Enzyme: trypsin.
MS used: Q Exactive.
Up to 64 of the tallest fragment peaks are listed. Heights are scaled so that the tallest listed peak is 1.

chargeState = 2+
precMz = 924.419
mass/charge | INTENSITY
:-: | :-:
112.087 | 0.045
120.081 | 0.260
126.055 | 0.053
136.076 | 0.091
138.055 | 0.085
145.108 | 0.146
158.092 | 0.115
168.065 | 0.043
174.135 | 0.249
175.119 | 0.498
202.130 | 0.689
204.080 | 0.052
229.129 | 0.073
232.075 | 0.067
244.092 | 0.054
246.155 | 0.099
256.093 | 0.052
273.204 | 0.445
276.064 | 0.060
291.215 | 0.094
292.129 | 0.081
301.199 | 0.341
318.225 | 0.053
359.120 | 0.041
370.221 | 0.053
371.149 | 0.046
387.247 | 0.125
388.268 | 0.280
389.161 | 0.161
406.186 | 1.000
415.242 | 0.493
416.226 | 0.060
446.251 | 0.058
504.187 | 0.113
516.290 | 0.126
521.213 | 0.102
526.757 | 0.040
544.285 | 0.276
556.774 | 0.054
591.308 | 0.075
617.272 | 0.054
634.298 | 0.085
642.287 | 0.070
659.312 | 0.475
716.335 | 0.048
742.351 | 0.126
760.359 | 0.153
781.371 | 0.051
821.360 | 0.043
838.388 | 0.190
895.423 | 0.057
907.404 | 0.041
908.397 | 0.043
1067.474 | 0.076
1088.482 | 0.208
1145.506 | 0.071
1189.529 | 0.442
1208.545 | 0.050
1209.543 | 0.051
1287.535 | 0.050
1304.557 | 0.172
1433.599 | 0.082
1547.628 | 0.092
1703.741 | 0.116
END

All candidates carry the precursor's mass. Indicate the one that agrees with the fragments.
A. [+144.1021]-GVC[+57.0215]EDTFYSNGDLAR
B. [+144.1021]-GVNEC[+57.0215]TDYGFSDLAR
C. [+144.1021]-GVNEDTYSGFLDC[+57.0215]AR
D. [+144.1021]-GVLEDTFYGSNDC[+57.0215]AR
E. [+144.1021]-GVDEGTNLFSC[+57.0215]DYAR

(C)
b and y ion matches: 6 for A, 10 for B, 18 for C, 7 for D and 7 for E.

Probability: 99%
What each peak is: 112.087 -> immonium R-NH3, 120.081 -> immonium F, 136.076 -> immonium Y, 145.108 -> whole tag, 158.092 -> y1-NH3, 174.135 -> a1, 175.119 -> y1, 202.130 -> b1, 204.080 -> internal C[+57.0215]A-CO, 229.129 -> y2-NH3, 232.075 -> internal C[+57.0215]A, 244.092 -> internal NE, 246.155 -> y2, 273.204 -> a2, 276.064 -> internal DC[+57.0215], 292.129 -> internal SGF, 301.199 -> b2, 359.120 -> internal NED, 387.247 -> a3, 389.161 -> y3-NH3, 406.186 -> y3, 415.242 -> b3, 504.187 -> y4-NH3, 516.290 -> a4, 521.213 -> y4, 544.285 -> b4, 617.272 -> y5-NH3, 634.298 -> y5, 642.287 -> b5-NH3, 659.312 -> b5, 742.351 -> b6-H2O, 760.359 -> b6, 781.371 -> y6, 821.360 -> y7-NH3, 838.388 -> y7, 907.404 -> y8-H2O, 908.397 -> y8-NH3, 1067.474 -> b9, 1088.482 -> y9, 1189.529 -> y10, 1287.535 -> y11-NH3, 1304.557 -> y11, 1433.599 -> y12